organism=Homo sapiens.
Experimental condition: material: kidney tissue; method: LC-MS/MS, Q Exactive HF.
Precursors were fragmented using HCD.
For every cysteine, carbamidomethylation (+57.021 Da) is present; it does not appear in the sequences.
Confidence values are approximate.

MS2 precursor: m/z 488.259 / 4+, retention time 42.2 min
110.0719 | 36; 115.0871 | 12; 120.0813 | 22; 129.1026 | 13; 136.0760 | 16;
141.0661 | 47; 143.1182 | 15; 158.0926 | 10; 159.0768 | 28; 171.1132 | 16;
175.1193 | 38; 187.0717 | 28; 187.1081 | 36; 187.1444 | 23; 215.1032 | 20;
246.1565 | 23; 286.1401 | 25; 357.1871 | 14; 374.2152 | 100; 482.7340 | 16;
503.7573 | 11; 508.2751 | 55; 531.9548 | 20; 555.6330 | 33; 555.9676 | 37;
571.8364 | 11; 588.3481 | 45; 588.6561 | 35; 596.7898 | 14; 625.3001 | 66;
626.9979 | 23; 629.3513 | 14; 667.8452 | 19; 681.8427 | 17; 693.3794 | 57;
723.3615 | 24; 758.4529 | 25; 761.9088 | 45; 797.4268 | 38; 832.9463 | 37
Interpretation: ADVAAHQDRIDGITIQAR
Confidence: 0.99
Chemical formula: C81H136N28O28 | Calculated monoisotopic mass: 1949.0079 Da | Matched intensity: 86% | Bonds covered: 15 of 17 | Protein: Spectrin alpha chain, non-erythrocytic 1 (SPTAN1, Q13813) | Position in protein: 725-742 | Species: Homo sapiens | Neutral mass: 1949.007 Da
Matched peaks: [(110.0719, "immonium H"), (143.1182, "internal VA-CO"), (158.0926, "y1-NH3"), (159.0768, "a2"), (171.1132, "internal VA"), (175.1193, "y1"), (187.0717, "b2"), (187.1081, "internal DV-CO"), (215.1032, "internal DV"), (246.1565, "y2"), (286.1401, "b3"), (357.1871, "y3-NH3"), (374.2152, "y3"), (482.7340, "b9 2+"), (508.2751, "y13 3+"), (531.9548, "y14 3+"), (555.6330, "y15 3+"), (555.9676, "y15 3+ M+1"), (571.8364, "y10 2+"), (588.3481, "y5"), (588.6561, "y16 3+"), (596.7898, "b11 2+"), (625.3001, "b12 2+"), (626.9979, "y17 3+"), (629.3513, "y11 2+"), (681.8427, "b13 2+"), (693.3794, "y12 2+"), (723.3615, "b14-H2O 2+"), (758.4529, "y7"), (761.9088, "y13 2+"), (797.4268, "y14 2+"), (832.9463, "y15 2+")]